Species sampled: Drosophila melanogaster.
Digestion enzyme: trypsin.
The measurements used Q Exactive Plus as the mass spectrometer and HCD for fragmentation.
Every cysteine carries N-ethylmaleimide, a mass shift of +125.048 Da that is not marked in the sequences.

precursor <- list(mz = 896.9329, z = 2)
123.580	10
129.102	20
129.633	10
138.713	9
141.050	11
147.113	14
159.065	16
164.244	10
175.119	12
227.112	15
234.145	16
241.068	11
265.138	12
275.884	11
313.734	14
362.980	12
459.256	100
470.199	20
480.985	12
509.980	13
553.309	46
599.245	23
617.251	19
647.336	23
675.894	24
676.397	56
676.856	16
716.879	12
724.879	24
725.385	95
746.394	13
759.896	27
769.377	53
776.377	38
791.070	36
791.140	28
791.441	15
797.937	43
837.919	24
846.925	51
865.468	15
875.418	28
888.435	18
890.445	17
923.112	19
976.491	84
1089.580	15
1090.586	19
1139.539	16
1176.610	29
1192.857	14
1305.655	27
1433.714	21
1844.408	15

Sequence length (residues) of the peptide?
Number of residues: 20.

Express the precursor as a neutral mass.
Mass (neutral) 1791.851 Da, computed as (m/z − 1.00728) × 2.

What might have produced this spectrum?
TGSGGGAESISIESTPGASK 0.99

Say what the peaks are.
- 129.102: y1-H2O
- 147.113: y1
- 234.145: y2
- 459.256: y5
- 470.199: b7-H2O
- 599.245: b8-H2O
- 617.251: b8
- 647.336: y7
- 776.377: y8
- 976.491: y10
- 1089.580: y11
- 1090.586: y11 M+1
- 1176.610: y12
- 1305.655: y13
- 1433.714: y15

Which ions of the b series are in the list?
b8.

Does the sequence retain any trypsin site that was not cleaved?
Zero missed sites.